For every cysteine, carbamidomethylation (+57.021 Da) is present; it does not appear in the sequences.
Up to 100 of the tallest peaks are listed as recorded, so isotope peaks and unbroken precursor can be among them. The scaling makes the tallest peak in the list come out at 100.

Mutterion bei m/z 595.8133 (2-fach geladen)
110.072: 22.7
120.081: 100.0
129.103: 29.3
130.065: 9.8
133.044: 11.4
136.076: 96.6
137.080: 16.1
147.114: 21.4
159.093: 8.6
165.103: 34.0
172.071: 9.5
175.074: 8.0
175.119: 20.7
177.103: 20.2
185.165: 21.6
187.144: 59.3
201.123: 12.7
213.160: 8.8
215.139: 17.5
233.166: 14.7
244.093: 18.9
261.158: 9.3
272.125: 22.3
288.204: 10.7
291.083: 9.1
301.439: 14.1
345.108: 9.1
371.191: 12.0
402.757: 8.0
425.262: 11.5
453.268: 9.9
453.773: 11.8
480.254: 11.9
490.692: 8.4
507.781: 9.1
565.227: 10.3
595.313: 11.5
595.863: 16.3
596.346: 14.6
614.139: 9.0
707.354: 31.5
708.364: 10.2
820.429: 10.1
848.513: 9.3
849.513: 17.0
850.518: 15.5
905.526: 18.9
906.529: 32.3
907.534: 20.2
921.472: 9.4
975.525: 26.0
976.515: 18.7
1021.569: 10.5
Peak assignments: 147.114: y1; 261.158: y2; 707.354: y5; 820.429: y6; 272.125: b3; 371.191: b4; 129.103: y1-H2O; 136.076: immonium Y; 159.093: immonium W; 137.080: immonium Y 13C; 708.364: y5 13C
Candidate: GDVVIPWYNK (confident, 98%)
Modifications: none | Theoretical neutral mass: 1189.6132 Da | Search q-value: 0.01 | Protein: Granulin a isoform X1 (grna, A0A8M3B8B0) | Observed mass: 1189.612 Da

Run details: The origin of the sample is Danio rerio. Conditions of this sample: material: gastrointestinal tract. Enzymatic digestion was performed using trypsin. Mass spectrometer: Q Exactive HF. Fragmentation method: HCD.